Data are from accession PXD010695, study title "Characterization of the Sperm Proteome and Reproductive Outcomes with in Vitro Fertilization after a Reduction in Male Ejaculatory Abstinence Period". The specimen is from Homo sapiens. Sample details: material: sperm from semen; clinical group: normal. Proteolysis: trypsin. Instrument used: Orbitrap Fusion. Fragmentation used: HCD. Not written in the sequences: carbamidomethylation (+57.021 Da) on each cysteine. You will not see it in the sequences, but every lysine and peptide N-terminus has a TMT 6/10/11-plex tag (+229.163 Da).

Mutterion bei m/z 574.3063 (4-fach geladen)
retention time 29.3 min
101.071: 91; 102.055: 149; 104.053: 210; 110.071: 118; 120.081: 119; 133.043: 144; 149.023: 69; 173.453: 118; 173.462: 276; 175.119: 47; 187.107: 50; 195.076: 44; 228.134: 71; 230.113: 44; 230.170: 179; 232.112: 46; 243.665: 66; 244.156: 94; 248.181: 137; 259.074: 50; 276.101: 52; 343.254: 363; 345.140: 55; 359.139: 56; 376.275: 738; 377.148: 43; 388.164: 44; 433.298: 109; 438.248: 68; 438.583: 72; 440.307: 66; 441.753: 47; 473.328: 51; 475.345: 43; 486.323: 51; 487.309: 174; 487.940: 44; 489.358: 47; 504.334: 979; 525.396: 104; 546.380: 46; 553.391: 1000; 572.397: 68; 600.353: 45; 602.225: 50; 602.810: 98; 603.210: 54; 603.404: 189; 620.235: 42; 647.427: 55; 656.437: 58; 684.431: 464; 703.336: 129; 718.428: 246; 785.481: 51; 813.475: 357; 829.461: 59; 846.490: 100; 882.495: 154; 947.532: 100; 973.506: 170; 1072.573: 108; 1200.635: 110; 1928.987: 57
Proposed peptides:
1) LPLMECVQM(+15.99)TQDVQK, 99%
Calculated mass: 2293.1886 Da | Bond coverage: 14 of 14 | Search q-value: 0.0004 | Protein: ATP-dependent 6-phosphofructokinase, platelet type (PFKP, Q01813) | Protein positions: 355-369 | Precursor neutral mass: 2293.196 Da | Order not fixed by the main ion series: none
Fragment ions: 376.275 (y1), 504.334 (y2), 603.404 (y3), 718.428 (y4), 846.490 (y5), 947.532 (y6), 343.254 (b1), 440.307 (b2), 553.391 (b3), 684.431 (b4), 813.475 (b5), 973.506 (b6), 1072.573 (b7), 1200.635 (b8), 486.323 (y2-H2O), 487.309 (y2-NH3), 244.156 (y2-NH3^2), 829.461 (y5-NH3), 602.810 (y8-H2O^2), 525.396 (a3), 656.437 (a4), 785.481 (a5), 228.134 (internal VQ), 230.113 (internal TQ), 276.101 (internal QM(+15.99)), 345.140 (internal TQD), 359.139 (internal QM(+15.99)T-H2O), 377.148 (internal QM(+15.99)T), 388.164 (internal CVQ), 101.071 (imm. Q), 102.055 (imm. E), 104.053 (imm. M), 133.043 (imm. C(cam)), 230.170 (tag ion)